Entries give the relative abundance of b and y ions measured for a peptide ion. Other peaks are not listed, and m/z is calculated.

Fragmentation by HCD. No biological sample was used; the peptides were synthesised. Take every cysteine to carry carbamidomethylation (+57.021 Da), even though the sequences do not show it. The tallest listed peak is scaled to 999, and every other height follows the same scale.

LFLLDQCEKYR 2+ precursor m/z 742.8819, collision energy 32
175.12	180	y1
261.16	999	b2
338.18	120	y2
374.24	330	b3
442.21	50	y6²⁺
466.28	100	y3
487.33	20	b4
499.72	140	y7²⁺
556.26	290	y8²⁺
595.32	80	y4
602.35	30	b5
612.81	370	y9²⁺
686.34	200	y10²⁺
755.35	210	y5
883.41	350	y6
998.44	769	y7
1111.52	599	y8
1224.60	410	y9
1310.64	10	b10
1371.67	30	y10

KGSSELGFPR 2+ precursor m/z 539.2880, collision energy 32
175.12	60	y1
186.12	110	b2
272.17	120	y2
273.16	40	b3
360.19	20	b4
419.24	40	y3
476.26	280	y4
489.23	50	b5
589.35	270	y5
602.31	50	b6
659.34	20	b7
718.39	110	y6
805.42	160	y7
806.40	120	b8
892.45	290	y8
949.47	999	y9

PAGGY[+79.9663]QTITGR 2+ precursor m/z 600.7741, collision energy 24
169.10	519	b2
175.12	50	y1
226.12	160	b3
232.14	150	y2
283.14	80	b4
333.19	519	y3
446.27	130	y4
488.22	30	y8²⁺
516.73	300	y9²⁺
526.17	120	b5
547.32	170	y5
552.25	579	y10²⁺
654.23	110	b6
675.38	140	y6
755.28	40	b7
868.36	130	b8
918.41	90	y7
969.41	40	b9
975.43	180	y8
1026.43	10	b10
1032.45	999	y9
1103.49	350	y10

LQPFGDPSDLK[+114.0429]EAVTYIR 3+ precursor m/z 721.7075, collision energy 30
175.12	50	y1
242.15	440	b2
288.20	20	y2
451.27	70	y3
547.30	40	y8²⁺
552.31	180	y4
603.85	20	y9²⁺
651.38	130	y5
661.36	10	y10²⁺
722.42	220	y6
753.40	390	y12²⁺
810.92	30	y13²⁺
839.43	100	y14²⁺
851.46	240	y7
912.96	90	y15²⁺
961.49	999	y16²⁺
1093.60	70	y8
1206.68	50	y9
1321.71	20	y10
1408.74	10	y11
1505.80	120	y12
1677.84	20	y14

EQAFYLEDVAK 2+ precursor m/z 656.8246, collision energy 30
147.11	100	y1
218.15	175	y2
258.11	362	b2
317.22	150	y3
329.15	212	b3
419.22	37	y7²⁺
432.25	237	y4
476.21	87	b4
528.27	50	y9²⁺
561.29	387	y5
592.30	50	y10²⁺
674.37	749	y6
837.44	999	y7
984.50	425	y8
1055.54	575	y9

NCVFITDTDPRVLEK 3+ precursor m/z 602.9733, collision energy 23
147.11	20	y1
275.08	410	b2
371.23	300	y6²⁺
374.15	230	b3
479.27	40	y8²⁺
521.22	50	b4
536.79	30	y9²⁺
587.31	240	y10²⁺
634.30	20	b5
643.85	270	y11²⁺
717.39	999	y12²⁺
741.46	120	y6
766.92	709	y13²⁺
846.93	40	y14²⁺
1066.45	20	b9
1072.56	10	y9
1173.61	30	y10

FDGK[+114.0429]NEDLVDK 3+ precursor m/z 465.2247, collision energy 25
147.11	460	y1
237.65	50	y4²⁺
262.14	719	y2
263.10	430	b2
281.63	100	b4²⁺
338.66	70	b5²⁺
361.21	679	y3
403.18	150	b6²⁺
460.69	120	b7²⁺
474.29	689	y4
537.77	280	y8²⁺
562.26	150	b4
566.29	539	y9²⁺
589.32	999	y5
623.80	370	y10²⁺
676.30	110	b5
718.36	280	y6
832.40	410	y7
920.37	100	b7

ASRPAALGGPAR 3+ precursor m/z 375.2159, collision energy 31
158.09	20	b3²⁺
172.11	160	y3²⁺
175.12	130	y1
200.62	30	y4²⁺
229.13	20	y5²⁺
242.14	10	b5²⁺
246.16	70	y2
277.66	30	b6²⁺
315.18	90	b3
334.20	10	b7²⁺
343.21	140	y3
400.23	160	y4
457.25	999	y5
483.27	170	b5
526.80	40	y11²⁺
554.30	769	b6
570.34	80	y6
641.37	10	y7
667.39	30	b7
724.41	10	b8

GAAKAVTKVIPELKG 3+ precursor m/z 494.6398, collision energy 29
129.07	100	b2
200.10	40	b3
204.13	190	y2
272.16	150	y5²⁺
317.22	250	y3
328.20	40	b4
328.70	50	y6²⁺
364.23	50	b8²⁺
399.24	80	b5
413.76	290	b9²⁺
446.26	30	y4
470.30	320	b10²⁺
492.81	10	y9²⁺
498.30	190	b6
518.83	10	b11²⁺
542.34	20	y10²⁺
543.31	999	y5
577.86	70	y11²⁺
583.35	190	b12²⁺
599.35	170	b7
639.89	90	b13²⁺
641.91	40	y12²⁺
656.40	250	y6
677.43	90	y13²⁺
727.45	120	b8
755.47	100	y7
826.51	90	b9
883.56	10	y8
939.60	60	b10

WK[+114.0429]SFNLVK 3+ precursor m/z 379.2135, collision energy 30
147.11	999	y1
180.14	40	y3²⁺
246.18	769	y2
354.21	30	y6²⁺
359.27	400	y3
473.31	480	y4
516.26	160	b3
620.38	210	y5
663.32	50	b4
707.41	649	y6
777.37	50	b5

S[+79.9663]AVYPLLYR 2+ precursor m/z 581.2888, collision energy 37
175.12	130	y1
239.04	60	b2
331.21	150	y5²⁺
338.11	290	b3
338.18	60	y2
412.74	10	y6²⁺
451.27	110	y3
564.35	130	y4
661.40	999	y5
824.47	949	y6
923.53	80	y7
994.57	20	y8

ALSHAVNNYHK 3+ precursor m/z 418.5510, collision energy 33
147.11	555	y1
185.13	333	b2
284.17	851	y2
409.22	333	b4
447.24	204	y3
480.26	240	b5
491.75	666	y8²⁺
535.26	684	y9²⁺
561.28	222	y4
579.32	130	b6
591.80	166	y10²⁺
675.32	370	y5
693.37	55	b7
774.39	462	y6
845.43	999	y7